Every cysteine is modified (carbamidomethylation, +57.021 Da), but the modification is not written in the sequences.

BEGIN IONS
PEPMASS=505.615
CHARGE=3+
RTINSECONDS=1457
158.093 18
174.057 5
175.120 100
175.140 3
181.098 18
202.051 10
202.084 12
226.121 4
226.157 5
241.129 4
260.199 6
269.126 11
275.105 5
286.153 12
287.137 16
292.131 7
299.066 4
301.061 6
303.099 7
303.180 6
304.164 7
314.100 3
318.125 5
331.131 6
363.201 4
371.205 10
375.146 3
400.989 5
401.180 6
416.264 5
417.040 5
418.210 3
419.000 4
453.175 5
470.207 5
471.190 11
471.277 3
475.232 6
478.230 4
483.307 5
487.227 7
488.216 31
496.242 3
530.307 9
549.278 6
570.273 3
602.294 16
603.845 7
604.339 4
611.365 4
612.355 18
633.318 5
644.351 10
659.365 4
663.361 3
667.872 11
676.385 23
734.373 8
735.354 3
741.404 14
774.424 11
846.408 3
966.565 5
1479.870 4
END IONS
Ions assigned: 175.12 is y1 +R, 303.18 is y2 +Q, 416.26 is y3 +L, 530.31 is y4 +N, 644.35 is y5 +N, 741.40 is y6 +P, 371.21 is y6++, 612.36 is y10++, 676.39 is y11++ +Q, 292.13 is b2 +YQ, 549.28 is b4 +TR, 774.42 is b6 +PK, 158.09 is y1-NH3, 286.15 is y2-NH3, 603.85 is y10-NH3++, 667.87 is y11-NH3++, 275.11 is b2-NH3, 226.16 is PK internal, 483.31 is TRPK internal
Leading candidate: YQTRPKPNNLQR - high, 99%
PTMs: none
Monoisotopic mass: 1513.8114 Da
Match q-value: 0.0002
Measured neutral mass: 1513.823 Da
Stretches of unproven order: T3-R4, P5-K6

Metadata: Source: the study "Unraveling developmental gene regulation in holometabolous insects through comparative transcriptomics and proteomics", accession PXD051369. The material is from Bombyx mori. Experimental condition: material: whole animal; time: egg, freshly laid (white); stage: egg. For digestion, trypsin was used. MS2 spectra: HCD, acquired on Orbitrap Exploris 480.